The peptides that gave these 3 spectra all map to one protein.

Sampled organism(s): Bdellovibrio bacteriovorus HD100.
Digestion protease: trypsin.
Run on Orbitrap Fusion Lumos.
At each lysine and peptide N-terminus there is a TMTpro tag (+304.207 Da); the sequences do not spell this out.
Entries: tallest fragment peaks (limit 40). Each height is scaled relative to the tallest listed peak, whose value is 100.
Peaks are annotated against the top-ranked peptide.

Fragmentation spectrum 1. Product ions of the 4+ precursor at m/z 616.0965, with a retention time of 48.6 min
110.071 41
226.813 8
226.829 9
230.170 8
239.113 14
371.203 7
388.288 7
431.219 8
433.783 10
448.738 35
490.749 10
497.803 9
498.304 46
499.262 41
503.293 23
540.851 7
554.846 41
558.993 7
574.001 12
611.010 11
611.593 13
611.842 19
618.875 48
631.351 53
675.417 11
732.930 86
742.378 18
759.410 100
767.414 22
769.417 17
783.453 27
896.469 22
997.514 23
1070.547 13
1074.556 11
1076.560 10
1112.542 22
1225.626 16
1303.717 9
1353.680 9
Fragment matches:
mz,ion
503.293,y4
631.351,y5 +Q
759.410,y6 +Q
896.469,y7 +H
448.738,y7 2+
997.514,y8 +T
499.262,y8 2+
1112.542,y9 +D
1225.626,y10 +L
1353.680,y11 +Q
433.783,b2 2+ +KE
498.304,b3 2+ +E
554.846,b4 2+ +I
618.875,b5 2+ +Q
675.417,b6 2+ +L
732.930,b7 2+ +D
783.453,b8 2+ +T
611.010,b10 3+ +HQ
742.378,y6-NH3
371.203,y6-H2O 2+
490.749,y8-NH3 2+
611.593,parent-H2O 4+
611.842,parent-NH3 4+
239.113,int(TH)
110.071,imm. H
Proposed peptide: KEEIQLDTHQQSQLR
Assignment confidence: high

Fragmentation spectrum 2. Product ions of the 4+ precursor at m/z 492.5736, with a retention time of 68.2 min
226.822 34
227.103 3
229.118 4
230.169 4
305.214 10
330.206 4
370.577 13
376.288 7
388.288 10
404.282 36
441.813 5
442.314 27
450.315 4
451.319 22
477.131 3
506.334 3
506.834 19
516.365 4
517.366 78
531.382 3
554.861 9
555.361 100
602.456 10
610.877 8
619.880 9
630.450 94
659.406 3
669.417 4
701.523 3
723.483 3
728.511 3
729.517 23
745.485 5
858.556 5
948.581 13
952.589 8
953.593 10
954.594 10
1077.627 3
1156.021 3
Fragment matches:
mz,ion
451.319,y1 +K
442.314,y2 2+ +K
506.834,y3 2+ +E
555.361,y4 2+ +P
370.577,y4 3+
619.880,y5 2+ +E
669.417,y6 2+ +V
404.282,b1 +V
517.366,b2 +L
630.450,b3 +L
729.517,b4 +V
858.556,b5 +E
610.877,y5-H2O 2+
376.288,a1
602.456,a3
701.523,a4
227.103,int(EP)
229.118,int(VE)
659.406,int(PEK)
305.214,whole tag
Proposed peptide: VLLVEPEKK
Assignment confidence: high

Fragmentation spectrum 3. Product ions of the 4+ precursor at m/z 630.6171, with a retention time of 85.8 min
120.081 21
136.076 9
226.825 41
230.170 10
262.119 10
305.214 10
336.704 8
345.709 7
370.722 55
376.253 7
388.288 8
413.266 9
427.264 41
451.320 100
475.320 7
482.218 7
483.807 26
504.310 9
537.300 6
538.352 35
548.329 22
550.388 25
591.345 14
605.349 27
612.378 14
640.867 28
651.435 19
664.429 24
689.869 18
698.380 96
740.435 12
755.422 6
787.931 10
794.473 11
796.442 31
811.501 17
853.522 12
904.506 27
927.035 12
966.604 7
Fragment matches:
mz,ion
451.320,y1 +K
550.388,y2 +V
664.429,y3 +N
811.501,y4 +F
475.320,b2 +GL
612.378,b3 +H
740.435,b4 +Q
370.722,b4 2+
853.522,b5 +I
427.264,b5 2+
966.604,b6 +I
483.807,b6 2+
548.329,b7 2+ +E
605.349,b8 2+ +N
640.867,b9 2+ +A
698.380,b10 2+ +D
794.473,y4-NH3
689.869,b10-NH3 2+
796.442,b12-H2O 2+
262.119,int(FN)
120.081,imm. F
305.214,whole tag
Proposed peptide: GLHQIIENADLTVFNVK
Assignment confidence: high

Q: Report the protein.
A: Cyclic nucleotide-binding domain-containing protein (Bd3374, Q6MI06).

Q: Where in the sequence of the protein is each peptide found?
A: VLLVEPEKK (170-178), KEEIQLDTHQQSQLR (367-381), GLHQIIENADLTVFNVK (430-446).

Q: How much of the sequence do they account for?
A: 41 of 475 residues, which is 9%.